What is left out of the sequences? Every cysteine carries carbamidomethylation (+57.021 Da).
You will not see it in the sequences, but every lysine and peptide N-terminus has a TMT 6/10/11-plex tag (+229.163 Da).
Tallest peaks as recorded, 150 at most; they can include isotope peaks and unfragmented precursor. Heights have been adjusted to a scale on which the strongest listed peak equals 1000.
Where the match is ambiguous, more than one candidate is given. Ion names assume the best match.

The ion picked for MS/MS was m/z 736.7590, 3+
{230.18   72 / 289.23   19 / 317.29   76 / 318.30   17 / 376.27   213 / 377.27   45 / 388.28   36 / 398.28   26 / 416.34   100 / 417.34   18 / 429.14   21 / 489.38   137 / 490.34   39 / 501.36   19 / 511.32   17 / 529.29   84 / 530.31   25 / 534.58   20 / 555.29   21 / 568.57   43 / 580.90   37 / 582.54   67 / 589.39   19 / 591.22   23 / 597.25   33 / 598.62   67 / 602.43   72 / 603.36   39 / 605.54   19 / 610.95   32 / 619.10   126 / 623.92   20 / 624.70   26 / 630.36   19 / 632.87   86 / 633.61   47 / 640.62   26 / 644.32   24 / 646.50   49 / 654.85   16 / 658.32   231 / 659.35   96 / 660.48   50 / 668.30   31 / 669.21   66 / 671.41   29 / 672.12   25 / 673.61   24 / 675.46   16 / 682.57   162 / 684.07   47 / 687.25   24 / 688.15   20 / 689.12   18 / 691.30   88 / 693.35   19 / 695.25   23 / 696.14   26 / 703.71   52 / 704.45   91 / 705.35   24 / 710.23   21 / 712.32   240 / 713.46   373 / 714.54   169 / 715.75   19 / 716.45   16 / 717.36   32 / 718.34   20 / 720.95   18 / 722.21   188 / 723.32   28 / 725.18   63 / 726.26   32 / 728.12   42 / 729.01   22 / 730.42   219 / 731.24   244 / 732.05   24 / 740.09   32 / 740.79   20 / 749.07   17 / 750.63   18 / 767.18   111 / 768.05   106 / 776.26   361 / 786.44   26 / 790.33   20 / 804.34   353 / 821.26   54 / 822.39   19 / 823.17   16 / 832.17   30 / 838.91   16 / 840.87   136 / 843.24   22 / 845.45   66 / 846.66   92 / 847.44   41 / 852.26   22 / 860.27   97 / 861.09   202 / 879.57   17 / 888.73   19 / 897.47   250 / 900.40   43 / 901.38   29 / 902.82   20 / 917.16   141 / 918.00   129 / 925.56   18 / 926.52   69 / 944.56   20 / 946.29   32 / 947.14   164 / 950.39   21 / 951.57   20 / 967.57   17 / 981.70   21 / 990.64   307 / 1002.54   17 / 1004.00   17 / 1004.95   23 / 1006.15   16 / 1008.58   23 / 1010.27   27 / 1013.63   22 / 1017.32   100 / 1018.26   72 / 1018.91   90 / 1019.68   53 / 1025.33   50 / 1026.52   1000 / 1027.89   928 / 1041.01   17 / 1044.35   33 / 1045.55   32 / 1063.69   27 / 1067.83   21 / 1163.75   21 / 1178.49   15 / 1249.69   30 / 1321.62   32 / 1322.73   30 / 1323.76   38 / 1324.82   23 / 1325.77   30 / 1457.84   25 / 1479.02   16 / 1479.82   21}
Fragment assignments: no assignments
Peptide call: no confident match

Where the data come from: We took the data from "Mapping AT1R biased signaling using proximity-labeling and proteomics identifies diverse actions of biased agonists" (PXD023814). Sampled organism(s): Homo sapiens. Experimental condition: material: cells (streptavidin-enriched proximity-labeled proteins); genotype: doxycycline-inducible AT1R-APEX overexpression; extract: biotin-streptavidin enrichment; method: TMT multiplexed labeling, Orbitrap. Proteins were subjected to digestion with trypsin. Frag. method: CID. Low-resolution MS/MS; allow 0.5 m/z on fragment masses.